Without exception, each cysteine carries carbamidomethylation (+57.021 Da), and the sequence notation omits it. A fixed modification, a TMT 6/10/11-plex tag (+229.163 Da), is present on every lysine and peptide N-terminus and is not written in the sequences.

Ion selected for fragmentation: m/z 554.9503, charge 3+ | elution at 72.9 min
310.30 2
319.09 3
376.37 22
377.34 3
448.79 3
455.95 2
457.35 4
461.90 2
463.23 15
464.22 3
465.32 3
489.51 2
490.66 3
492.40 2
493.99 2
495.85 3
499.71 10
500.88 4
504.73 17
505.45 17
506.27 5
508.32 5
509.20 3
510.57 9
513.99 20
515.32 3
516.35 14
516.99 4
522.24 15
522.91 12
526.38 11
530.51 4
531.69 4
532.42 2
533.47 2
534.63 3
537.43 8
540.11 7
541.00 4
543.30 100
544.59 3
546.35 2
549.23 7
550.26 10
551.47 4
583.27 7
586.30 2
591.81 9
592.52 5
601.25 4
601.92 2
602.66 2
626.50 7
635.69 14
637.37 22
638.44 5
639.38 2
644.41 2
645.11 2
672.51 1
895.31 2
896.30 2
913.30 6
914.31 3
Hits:
  TVS(+79.97)DNSLSSSK [very low]
  TVSDNS(+79.97)LSSSK [very low]
  T(+79.97)VSDNSLSSSK [very low]
Neutral mass: 1661.829 Da
Ion assignments (best match): [(463.23, "y2+ +SK"), (550.26, "y3+ +S"), (637.37, "y4+ +S"), (913.30, "b6+"), (513.99, "b7++ +L"), (895.31, "b6-H2O+"), (504.73, "b7-H2O++"), (508.32, "b8-H3PO4++"), (591.81, "b9-H2O++"), (635.69, "b10-H2O++ or b10-NH3++"), (522.24, "prec-H3PO4+++"), (464.22, "y2+ isotope"), (638.44, "y4+ isotope"), (914.31, "b6+ isotope")]

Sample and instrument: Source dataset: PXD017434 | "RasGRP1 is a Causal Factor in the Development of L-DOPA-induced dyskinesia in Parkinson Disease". Sampled organism(s): Mus musculus. Sample details: material: striatum; treatment: L-DOPA; extract: phosphopeptide enrichment (Fe-NTA). The digestion used trypsin. Tandem mass spectra were obtained on Orbitrap Fusion by means of CID fragmentation. Fragment tolerance: 0.5 m/z.